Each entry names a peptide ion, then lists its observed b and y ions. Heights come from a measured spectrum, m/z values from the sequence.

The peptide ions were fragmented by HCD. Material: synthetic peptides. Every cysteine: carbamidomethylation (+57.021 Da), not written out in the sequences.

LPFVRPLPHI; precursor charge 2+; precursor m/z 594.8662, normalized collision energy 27
211.144 | 7 = b2
269.161 | 4 = y2
355.721 | 1 = b6²⁺
358.213 | 3 = b3
366.214 | 17 = y3
412.263 | 5 = b7²⁺
457.281 | 1 = b4
460.789 | 9 = b8²⁺
489.798 | 6 = y8²⁺
529.319 | 36 = b9²⁺
538.324 | 100 = y9²⁺
576.350 | 4 = y5
613.382 | 6 = b5
710.435 | 6 = b6
732.452 | 5 = y6
823.519 | 25 = b7
831.520 | 8 = y7
920.572 | 4 = b8
978.588 | 21 = y8
1075.641 | 9 = y9

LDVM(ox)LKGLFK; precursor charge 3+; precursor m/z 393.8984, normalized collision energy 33
147.113 | 100 = y1
229.118 | 22 = b2
294.181 | 59 = y2
407.265 | 9 = y3
426.754 | 48 = y7²⁺
464.287 | 85 = y4
475.222 | 11 = b4
476.288 | 23 = y8²⁺
533.802 | 18 = y9²⁺
592.382 | 70 = y5
705.466 | 91 = y6
773.423 | 15 = b7
852.501 | 48 = y7

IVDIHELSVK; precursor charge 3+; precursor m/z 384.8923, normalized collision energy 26
147.113 | 32 = y1
213.160 | 10 = b2
246.181 | 7 = y2
328.187 | 3 = b3
333.213 | 10 = y3
356.703 | 96 = y6²⁺
413.245 | 64 = y7²⁺
446.297 | 15 = y4
470.759 | 88 = y8²⁺
520.293 | 100 = y9²⁺
575.340 | 34 = y5
707.372 | 6 = b6
712.399 | 44 = y6
825.483 | 8 = y7
940.510 | 8 = y8

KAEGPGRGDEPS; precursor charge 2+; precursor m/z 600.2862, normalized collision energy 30
106.050 | 8 = y1
200.139 | 23 = b2
203.103 | 94 = y2
329.182 | 37 = b3
434.717 | 18 = b9²⁺
499.239 | 47 = b10²⁺
547.765 | 32 = b11²⁺
814.369 | 28 = y8
868.427 | 23 = b9
871.390 | 87 = y9
997.470 | 56 = b10
1000.433 | 83 = y10
1071.470 | 100 = y11

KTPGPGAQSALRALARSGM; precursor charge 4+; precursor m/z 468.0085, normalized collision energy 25
150.058 | 7 = y1
230.150 | 9 = b2
241.142 | 1 = b5²⁺
269.653 | 7 = b6²⁺
305.171 | 12 = b7²⁺
369.201 | 7 = b8²⁺
378.213 | 3 = y11³⁺
384.224 | 16 = b4
412.717 | 3 = b9²⁺
420.900 | 6 = y12³⁺
431.240 | 3 = y8²⁺
444.579 | 2 = y13³⁺
450.213 | 1 = y4
487.782 | 11 = y9²⁺
495.937 | 10 = y15³⁺
514.944 | 3 = y16³⁺
521.250 | 4 = y5
523.300 | 21 = y10²⁺
538.298 | 19 = b6
547.295 | 29 = y17³⁺
566.816 | 100 = y11²⁺
580.977 | 3 = y18³⁺
609.336 | 12 = b7
618.346 | 1 = b13²⁺
630.846 | 49 = y12²⁺
666.364 | 7 = y13²⁺
694.875 | 15 = y14²⁺
737.394 | 2 = b8
771.912 | 1 = y16²⁺

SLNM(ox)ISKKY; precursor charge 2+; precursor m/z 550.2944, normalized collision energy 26
182.081 | 24 = y1
201.123 | 35 = b2
310.176 | 33 = y2
315.166 | 13 = b3
393.215 | 2 = y6²⁺
438.271 | 10 = y3
450.236 | 100 = y7²⁺
459.758 | 51 = b8²⁺
462.202 | 34 = b4
506.778 | 16 = y8²⁺
525.303 | 28 = y4
575.286 | 18 = b5
638.387 | 20 = y5
662.318 | 10 = b6
785.423 | 20 = y6
790.413 | 15 = b7
899.466 | 58 = y7
918.508 | 14 = b8

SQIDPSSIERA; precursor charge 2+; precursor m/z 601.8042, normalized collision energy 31
216.098 | 56 = b2
246.156 | 2 = y2
329.182 | 5 = b3
375.199 | 1 = y3
380.203 | 8 = y7²⁺
444.209 | 3 = b4
488.283 | 2 = y4
575.315 | 3 = y5
662.347 | 4 = y6
759.400 | 100 = y7
874.427 | 30 = y8
987.511 | 26 = y9

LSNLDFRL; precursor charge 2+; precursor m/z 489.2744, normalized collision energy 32
132.102 | 3 = y1
201.123 | 21 = b2
288.203 | 5 = y2
315.166 | 11 = b3
435.271 | 94 = y3
550.298 | 56 = y4
663.382 | 30 = y5
777.425 | 79 = y6
846.447 | 11 = b7
864.457 | 100 = y7

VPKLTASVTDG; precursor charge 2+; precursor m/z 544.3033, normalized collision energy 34
191.066 | 100 = y2
197.128 | 14 = b2
270.181 | 2 = b5²⁺
292.114 | 60 = y3
325.223 | 11 = b3
349.216 | 9 = b7²⁺
391.182 | 3 = y4
398.750 | 3 = b8²⁺
438.307 | 14 = b4
449.274 | 7 = b9²⁺
478.214 | 1 = y5
494.769 | 9 = y10²⁺
506.787 | 5 = b10²⁺
539.355 | 10 = b5
610.392 | 14 = b6
697.424 | 61 = b7
796.493 | 35 = b8
891.478 | 4 = y9
897.540 | 11 = b9
988.531 | 9 = y10

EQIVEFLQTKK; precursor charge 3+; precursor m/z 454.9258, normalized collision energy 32
147.113 | 22 = y1
252.661 | 2 = y4²⁺
258.108 | 24 = b2
275.208 | 19 = y2
309.203 | 10 = y5²⁺
371.193 | 9 = b3
376.255 | 44 = y3
382.737 | 32 = y6²⁺
447.258 | 29 = y7²⁺
470.261 | 6 = b4
496.792 | 61 = y8²⁺
504.314 | 52 = y4
553.334 | 20 = y9²⁺
599.304 | 6 = b5
617.398 | 56 = y5
764.466 | 90 = y6
893.509 | 100 = y7
992.578 | 20 = y8

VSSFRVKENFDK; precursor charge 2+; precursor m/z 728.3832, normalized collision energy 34
147.113 | 67 = y1
187.108 | 30 = b2
262.140 | 100 = y2
409.208 | 43 = y3
523.251 | 30 = y4
577.309 | 33 = b5
597.817 | 14 = b10²⁺
652.294 | 14 = y5
655.330 | 67 = b11²⁺
804.473 | 61 = b7
879.457 | 18 = y7
933.515 | 40 = b8
1047.558 | 44 = b9
1194.627 | 21 = b10
1309.654 | 37 = b11

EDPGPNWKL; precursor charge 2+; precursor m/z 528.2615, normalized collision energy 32
132.102 | 10 = y1
245.077 | 12 = b2
260.197 | 12 = y2
329.190 | 8 = y5²⁺
357.700 | 1 = y6²⁺
406.227 | 100 = y7²⁺
446.276 | 6 = y3
463.740 | 2 = y8²⁺
560.319 | 4 = y4
657.372 | 20 = y5
714.393 | 28 = y6
796.326 | 2 = b7
811.446 | 45 = y7
926.473 | 1 = y8